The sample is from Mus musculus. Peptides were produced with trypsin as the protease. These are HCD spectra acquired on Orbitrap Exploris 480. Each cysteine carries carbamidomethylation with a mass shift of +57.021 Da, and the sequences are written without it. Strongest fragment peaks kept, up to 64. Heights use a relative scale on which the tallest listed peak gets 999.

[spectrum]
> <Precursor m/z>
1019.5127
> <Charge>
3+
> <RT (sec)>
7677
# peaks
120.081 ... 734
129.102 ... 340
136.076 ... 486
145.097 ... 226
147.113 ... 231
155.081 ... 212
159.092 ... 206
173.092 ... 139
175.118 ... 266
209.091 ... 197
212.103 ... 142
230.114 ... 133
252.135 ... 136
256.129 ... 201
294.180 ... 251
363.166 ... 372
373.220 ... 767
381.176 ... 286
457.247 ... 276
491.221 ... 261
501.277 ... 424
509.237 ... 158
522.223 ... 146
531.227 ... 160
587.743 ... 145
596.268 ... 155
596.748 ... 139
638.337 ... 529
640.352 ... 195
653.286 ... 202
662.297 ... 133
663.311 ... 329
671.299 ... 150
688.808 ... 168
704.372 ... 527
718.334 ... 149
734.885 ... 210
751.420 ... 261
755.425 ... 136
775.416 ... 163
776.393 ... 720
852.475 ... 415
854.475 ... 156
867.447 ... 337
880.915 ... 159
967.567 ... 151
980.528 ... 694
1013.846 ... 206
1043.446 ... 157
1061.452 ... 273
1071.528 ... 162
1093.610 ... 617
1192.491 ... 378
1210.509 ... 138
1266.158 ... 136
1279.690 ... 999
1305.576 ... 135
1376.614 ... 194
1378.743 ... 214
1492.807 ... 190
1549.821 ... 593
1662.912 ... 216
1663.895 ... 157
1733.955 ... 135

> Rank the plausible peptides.
QPATQSDTYSMLALGNVWLQTLHQPTR
Assignment confidence: near certain

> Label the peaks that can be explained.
{"175.12": "y1", "373.22": "y3", "501.28": "y4", "638.34": "y5", "751.42": "y6", "852.48": "y7", "980.53": "y8", "1093.61": "y9", "1279.69": "y10", "640.35": "y10^2+", "1378.74": "y11", "1492.81": "y12", "1549.82": "y13", "775.42": "y13^2+", "1662.91": "y14", "1733.96": "y15", "1266.16": "y22^2+", "1210.51": "b11", "209.09": "b2-NH3", "381.18": "b4-NH3", "509.24": "b5-NH3", "596.27": "b6-NH3", "1061.45": "b10-H2O", "1192.49": "b11-H2O", "1305.58": "b12-H2O", "1376.61": "b13-H2O", "1013.85": "precursor-NH3^3+", "145.10": "int AT-CO", "155.08": "int AT-H2O", "173.09": "int AT", "212.10": "int TQ-H2O", "230.11": "int TQ", "136.08": "imm(Y)", "159.09": "imm(W)"}

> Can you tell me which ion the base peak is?
The peak at m/z 1279.690 is assigned to y10, which represents the last 10 residues (WLQTLHQPTR), charge 1+.